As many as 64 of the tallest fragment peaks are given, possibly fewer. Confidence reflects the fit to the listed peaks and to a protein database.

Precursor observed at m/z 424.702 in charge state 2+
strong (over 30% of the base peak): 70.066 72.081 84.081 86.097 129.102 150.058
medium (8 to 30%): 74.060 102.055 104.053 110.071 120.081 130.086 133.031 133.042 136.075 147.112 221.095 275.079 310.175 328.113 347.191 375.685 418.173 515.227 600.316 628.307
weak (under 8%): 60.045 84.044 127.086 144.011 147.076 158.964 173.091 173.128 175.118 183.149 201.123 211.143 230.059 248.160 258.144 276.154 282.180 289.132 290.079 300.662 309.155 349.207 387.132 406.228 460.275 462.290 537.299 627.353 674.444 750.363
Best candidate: KC(+57.02)EPIAM
P(correct): 0.95
Elemental formula: C35H61N9O11S2
Share of listed intensity explained: 55%
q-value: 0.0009
Protein: Coronin-1A (CORO1A, Q92176)
Protein positions: 344-350
Taxon: Bos taurus
Observed mass: 847.389 Da
Specificity: one end was not made by the enzyme
Residues whose order the peaks leave open: K1-C2
Ions assigned: 150.06 y1; 221.10 y2; 289.13 b2; 418.17 b3; 515.23 b4; 628.31 b5; 600.32 a5; 183.15 internal-PI-CO; 211.14 internal-PI; 282.18 internal-PIA; 290.08 internal-C(+57.02)E; 387.13 internal-C(+57.02)EP; 70.07 immonium P; 84.04 immonium E-H2O; 84.08 immonium K-NH3; 86.10 immonium L/I; 102.06 immonium E; 104.05 immonium M; 133.04 immonium C(cam)

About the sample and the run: The sample analysed here came from Bos taurus. Sample details: strain: TBL20 (BL20 infected with Theileria annulata Hissar); material: extracellular vesicles from culture supernatant; treatment: Theileria annulata infection; time: 12 hours conditioning; medium: RPMI with 20% EV-depleted fetal calf serum; extract: ultracentrifugation EV pellet, tryptic digest. Cleaved with trypsin. Data acquired on Q Exactive.